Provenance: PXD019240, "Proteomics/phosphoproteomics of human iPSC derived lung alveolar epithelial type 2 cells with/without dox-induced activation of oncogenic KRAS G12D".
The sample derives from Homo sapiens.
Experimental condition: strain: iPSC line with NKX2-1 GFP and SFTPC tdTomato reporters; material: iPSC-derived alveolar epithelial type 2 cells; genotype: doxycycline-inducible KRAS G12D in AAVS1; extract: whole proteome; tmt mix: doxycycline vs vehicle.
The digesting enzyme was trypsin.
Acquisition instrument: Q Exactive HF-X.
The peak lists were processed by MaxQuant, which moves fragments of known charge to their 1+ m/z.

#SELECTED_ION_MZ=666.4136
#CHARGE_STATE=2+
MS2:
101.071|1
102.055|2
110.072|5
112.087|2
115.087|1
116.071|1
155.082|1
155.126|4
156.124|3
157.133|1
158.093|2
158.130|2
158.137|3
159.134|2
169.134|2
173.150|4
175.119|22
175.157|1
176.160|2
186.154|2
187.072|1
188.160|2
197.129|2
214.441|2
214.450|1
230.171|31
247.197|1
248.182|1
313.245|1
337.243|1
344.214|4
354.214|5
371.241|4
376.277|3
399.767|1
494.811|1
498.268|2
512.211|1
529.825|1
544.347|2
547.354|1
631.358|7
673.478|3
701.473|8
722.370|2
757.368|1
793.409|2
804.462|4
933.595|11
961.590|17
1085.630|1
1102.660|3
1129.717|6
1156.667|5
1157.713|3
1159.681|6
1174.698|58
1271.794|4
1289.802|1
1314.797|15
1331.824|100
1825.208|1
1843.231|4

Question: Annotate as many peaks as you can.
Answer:
175.12,y1 +R
371.24,y3 +PV
631.36,y5 +PY
494.81,y6 2+ +K(+229.16)
344.21,b1 +(+229.16)-N
701.47,b2 +K(+229.16)
961.59,b4 +PY
529.83,b5 2+ +P
1157.71,b6 +V
158.09,y1-NH3
354.21,y3-NH3
673.48,a2
933.60,a4
1129.72,a6
1331.82,precursor
112.09,imm(R-NH3)
230.17,whole tag

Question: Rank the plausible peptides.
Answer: (+229.16)-NK(+229.16)PYPVR
Confidence: very high